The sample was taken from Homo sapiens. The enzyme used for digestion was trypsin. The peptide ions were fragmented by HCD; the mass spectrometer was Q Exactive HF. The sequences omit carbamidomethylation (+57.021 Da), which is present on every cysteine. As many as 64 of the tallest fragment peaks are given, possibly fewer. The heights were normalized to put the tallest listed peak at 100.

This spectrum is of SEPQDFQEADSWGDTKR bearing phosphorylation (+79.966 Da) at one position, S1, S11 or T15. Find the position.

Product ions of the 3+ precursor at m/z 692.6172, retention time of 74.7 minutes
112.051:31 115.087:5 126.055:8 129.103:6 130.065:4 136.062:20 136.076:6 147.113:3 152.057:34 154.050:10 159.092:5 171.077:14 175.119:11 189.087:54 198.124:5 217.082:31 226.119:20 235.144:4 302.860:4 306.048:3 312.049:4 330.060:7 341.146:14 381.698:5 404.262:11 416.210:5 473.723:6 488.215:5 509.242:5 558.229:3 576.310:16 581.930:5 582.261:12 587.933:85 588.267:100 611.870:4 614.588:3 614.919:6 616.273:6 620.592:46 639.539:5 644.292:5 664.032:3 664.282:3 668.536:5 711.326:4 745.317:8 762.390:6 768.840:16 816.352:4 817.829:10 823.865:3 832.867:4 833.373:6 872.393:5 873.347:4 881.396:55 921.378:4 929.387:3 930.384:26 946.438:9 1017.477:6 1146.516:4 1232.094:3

The assignment to S11 agrees with y3 at 404.262, y5 at 576.310 and y6 at 762.390, while the assignment to T15 does not. S11 accounts for b2 at 217.082, y13(2+) at 817.829 and y15(2+) at 930.384, which S1 cannot do. Modification site S11, peptide SEPQDFQEADS[Phospho]WGDTKR.

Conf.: almost certain
Fragment matches: imm W (159.092); y1 (175.119); a2 (189.087); b2 (217.082); internal PQD (341.146); y6(2+) (381.698); y3 (404.262); y7-H3PO4(2+) (416.210); y8-H3PO4(2+) (473.723); internal PQDF (488.215); y9-H3PO4(2+) (509.242); y9(2+) (558.229); y5 (576.310); internal PQDFQ (616.273); y15(3+) (620.592); y12-H3PO4(2+) (711.326); internal PQDFQE (745.317); y6 (762.390); y13-H3PO4(2+) (768.840); y13(2+) (817.829); y14-H3PO4(2+) (832.867); y14-H3PO4(2+)+i (833.373); y14-NH3(2+) (873.347); y15-H3PO4(2+) (881.396); y15-H2O(2+) (921.378); y7 (929.387); y15(2+) (930.384); y8-H3PO4 (946.438); y9-H3PO4 (1017.477); y10-H3PO4 (1146.516)